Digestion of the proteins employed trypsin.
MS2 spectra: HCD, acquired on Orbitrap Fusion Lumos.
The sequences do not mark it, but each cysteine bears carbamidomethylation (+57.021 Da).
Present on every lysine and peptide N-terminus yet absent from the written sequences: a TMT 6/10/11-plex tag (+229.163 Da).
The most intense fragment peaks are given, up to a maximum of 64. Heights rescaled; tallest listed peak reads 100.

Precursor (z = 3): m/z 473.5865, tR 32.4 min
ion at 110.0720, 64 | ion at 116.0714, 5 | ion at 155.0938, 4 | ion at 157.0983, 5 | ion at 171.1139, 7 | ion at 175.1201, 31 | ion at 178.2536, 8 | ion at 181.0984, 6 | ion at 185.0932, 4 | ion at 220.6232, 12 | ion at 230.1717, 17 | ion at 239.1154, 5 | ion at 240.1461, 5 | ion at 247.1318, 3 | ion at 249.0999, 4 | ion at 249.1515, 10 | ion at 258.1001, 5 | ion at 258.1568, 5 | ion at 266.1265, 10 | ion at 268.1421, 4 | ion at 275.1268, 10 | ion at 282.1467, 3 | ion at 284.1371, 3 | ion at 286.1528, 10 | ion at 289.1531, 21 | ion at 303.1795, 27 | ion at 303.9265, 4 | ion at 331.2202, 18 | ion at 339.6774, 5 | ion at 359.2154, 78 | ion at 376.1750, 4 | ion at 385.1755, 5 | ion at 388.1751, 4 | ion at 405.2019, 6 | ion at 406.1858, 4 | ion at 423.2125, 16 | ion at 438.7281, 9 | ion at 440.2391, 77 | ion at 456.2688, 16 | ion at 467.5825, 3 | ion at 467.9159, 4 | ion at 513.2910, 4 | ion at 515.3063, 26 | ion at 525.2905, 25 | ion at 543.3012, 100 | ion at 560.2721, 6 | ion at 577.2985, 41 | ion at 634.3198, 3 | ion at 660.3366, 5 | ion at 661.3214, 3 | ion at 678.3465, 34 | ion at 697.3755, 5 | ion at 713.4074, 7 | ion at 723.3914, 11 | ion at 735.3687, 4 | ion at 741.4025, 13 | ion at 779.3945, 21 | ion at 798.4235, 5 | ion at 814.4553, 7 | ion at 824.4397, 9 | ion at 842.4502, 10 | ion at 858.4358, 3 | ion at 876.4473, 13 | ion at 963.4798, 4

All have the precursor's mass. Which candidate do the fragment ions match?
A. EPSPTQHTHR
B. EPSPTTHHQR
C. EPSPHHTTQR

EPSPTTHHQR, listed as B.

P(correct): 99%
Peak assignments: y1 (175.12), y2 (303.18), y3 (440.24), y3^2+ (220.62), y4 (577.30), y4^2+ (289.15), y5 (678.35), y5^2+ (339.68), y6 (779.39), y7 (876.45), y7^2+ (438.73), y8 (963.48), b1 (359.22), b2 (456.27), b3 (543.30), b5 (741.40), b6 (842.45), y2-17 (286.15), y3-17 (423.21), y4-17 (560.27), y5-18 (660.34), y5-17 (661.32), y7-18 (858.44), b3-18 (525.29), b5-18 (723.39), b6-18 (824.44), a1 (331.22), a3 (515.31), a5 (713.41), a6 (814.46), parent-18^3+ (467.58), int. PS-28 (157.10), int. PS (185.09), int. TH (239.12), int. HH-28 (247.13), int. HQ (266.13), int. HH (275.13), int. PSP (282.15), int. THH (376.18), immonium H (110.07), cleaved tag (230.17), parent-18^3+ isotope (467.92)